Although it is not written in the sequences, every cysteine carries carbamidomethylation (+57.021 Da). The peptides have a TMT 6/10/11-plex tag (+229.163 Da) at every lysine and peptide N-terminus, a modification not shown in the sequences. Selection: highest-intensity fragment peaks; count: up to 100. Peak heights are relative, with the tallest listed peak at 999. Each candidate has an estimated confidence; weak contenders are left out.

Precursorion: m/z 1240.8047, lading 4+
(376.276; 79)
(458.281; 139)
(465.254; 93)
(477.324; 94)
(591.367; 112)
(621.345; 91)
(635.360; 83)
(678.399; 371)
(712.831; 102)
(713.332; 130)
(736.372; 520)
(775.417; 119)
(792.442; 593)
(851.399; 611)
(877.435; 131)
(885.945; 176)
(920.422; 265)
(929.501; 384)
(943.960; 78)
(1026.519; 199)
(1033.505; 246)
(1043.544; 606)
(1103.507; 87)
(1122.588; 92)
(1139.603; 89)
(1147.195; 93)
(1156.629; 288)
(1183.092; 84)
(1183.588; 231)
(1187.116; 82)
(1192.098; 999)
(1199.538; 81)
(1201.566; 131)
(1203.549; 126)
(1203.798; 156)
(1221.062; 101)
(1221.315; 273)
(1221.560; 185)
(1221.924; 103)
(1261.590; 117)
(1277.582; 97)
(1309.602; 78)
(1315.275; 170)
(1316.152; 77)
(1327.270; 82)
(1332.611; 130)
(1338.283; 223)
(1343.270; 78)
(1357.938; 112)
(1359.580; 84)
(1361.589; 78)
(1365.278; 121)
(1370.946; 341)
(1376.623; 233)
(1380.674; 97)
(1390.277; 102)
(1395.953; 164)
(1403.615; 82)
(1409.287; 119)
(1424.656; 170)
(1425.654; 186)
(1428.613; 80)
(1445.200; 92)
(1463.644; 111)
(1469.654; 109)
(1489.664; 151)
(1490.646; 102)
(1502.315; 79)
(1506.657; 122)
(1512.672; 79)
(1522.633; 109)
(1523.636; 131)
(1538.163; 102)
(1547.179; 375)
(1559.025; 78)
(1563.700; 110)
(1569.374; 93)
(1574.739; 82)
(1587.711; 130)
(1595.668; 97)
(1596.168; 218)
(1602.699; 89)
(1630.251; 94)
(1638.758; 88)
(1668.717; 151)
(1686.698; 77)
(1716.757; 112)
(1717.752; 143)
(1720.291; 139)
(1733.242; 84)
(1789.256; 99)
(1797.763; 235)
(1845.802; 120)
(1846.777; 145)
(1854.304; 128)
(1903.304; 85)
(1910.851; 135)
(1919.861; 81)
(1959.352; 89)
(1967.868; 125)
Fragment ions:
| m/z | ion |
|---|---|
| 376.28 | y1 |
| 477.32 | y2 |
| 591.37 | y3 |
| 678.40 | y4 |
| 792.44 | y5 |
| 929.50 | y6 |
| 465.25 | y6++ |
| 1043.54 | y7 |
| 1156.63 | y8 |
| 635.36 | y9++ |
| 885.95 | y13++ |
| 877.44 | y18+++ |
| 458.28 | b2 |
| 621.35 | b3 |
| 736.37 | b4 |
| 851.40 | b5 |
| 1359.58 | b9 |
| 1522.63 | b10 |
| 1538.16 | b20++ |
| 1595.67 | b21++ |
| 775.42 | y5-NH3 |
| 1026.52 | y7-NH3 |
| 1139.60 | y8-NH3 |
| 920.42 | b6-H3PO4 |
| 1033.51 | b7-H3PO4 |
| 1261.59 | b9-H3PO4 |
| 1424.66 | b10-H3PO4 |
| 1587.71 | b11-H3PO4 |
| 1716.76 | b12-H3PO4 |
| 1845.80 | b13-H3PO4 |
| 1425.65 | b10-H3PO4 M+1 |
| 1523.64 | b10 M+1 |
| 1596.17 | b21++ M+1 |
| 1717.75 | b12-H3PO4 M+1 |
Candidate: VEYDDS(+79.97)LNNYYEEEEEEEEKDNEEEIINHNSNTK 99%
Elemental formula: C198[13C]12H315N47[15N]3O86P | Precursor error: +0.7 ppm | From protein: Uncharacterized protein (PF3D7_0813100, Q8IAW6) | Species: Plasmodium falciparum | Neutral mass: 4959.190 Da

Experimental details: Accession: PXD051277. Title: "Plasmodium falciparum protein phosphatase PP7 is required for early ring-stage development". Organism of origin: Plasmodium falciparum 3D7. Experimental condition: strain: 3D7 DiCre PP7-HA:loxP; material: schizonts (saponin-lysed parasite pellet); medium: RPMI 1640 with Albumax II in human erythrocytes; extract: SMOAC phosphopeptide enrichment, basic reversed-phase fractionation; tmt channels: vehicle (DMSO) vs rapamycin-induced PP7 disruption, 5 each; fraction: fraction 4. For digestion, trypsin was used. Run on Orbitrap Eclipse, fragmented with CID.